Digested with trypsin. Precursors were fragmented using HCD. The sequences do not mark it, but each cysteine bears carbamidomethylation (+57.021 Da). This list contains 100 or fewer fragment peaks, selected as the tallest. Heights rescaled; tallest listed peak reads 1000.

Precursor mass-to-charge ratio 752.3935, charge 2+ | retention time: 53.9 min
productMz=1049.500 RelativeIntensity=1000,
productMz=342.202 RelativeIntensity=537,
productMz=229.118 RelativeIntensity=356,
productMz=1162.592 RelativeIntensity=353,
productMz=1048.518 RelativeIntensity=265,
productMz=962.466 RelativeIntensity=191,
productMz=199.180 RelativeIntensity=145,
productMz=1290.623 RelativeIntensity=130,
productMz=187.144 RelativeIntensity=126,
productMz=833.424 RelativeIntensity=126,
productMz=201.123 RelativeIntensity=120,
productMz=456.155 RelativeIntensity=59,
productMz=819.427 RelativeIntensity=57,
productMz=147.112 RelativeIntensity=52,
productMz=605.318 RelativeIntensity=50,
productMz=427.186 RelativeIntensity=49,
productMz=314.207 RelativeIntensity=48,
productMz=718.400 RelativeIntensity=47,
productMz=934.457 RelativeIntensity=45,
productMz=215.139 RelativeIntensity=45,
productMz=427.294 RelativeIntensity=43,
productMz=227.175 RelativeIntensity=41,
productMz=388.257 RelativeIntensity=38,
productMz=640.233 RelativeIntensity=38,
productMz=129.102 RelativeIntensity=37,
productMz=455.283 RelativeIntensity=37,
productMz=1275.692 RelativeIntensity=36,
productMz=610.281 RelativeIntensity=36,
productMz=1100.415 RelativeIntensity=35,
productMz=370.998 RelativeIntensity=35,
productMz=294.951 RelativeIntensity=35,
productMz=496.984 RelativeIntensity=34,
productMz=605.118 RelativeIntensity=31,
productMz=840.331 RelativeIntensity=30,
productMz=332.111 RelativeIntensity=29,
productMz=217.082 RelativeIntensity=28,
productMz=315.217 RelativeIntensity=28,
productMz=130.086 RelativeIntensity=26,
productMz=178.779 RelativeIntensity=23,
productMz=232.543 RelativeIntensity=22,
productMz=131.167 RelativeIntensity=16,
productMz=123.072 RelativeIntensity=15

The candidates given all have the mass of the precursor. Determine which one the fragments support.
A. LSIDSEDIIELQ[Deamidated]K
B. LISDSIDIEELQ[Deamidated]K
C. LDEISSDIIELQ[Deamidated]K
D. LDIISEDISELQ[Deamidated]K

(D)

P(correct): 99%
Fragment assignments:
- 129.10: y1-H2O
- 130.09: y1-NH3
- 147.11: y1
- 199.18: internal II-CO
- 201.12: a2
- 217.08: internal SE
- 227.18: internal II
- 229.12: b2
- 314.21: a3
- 332.11: internal SED
- 342.20: b3
- 427.29: a4
- 455.28: b4
- 605.32: y5
- 718.40: y6
- 833.42: y7
- 962.47: y8
- 1049.50: y9
- 1162.59: y10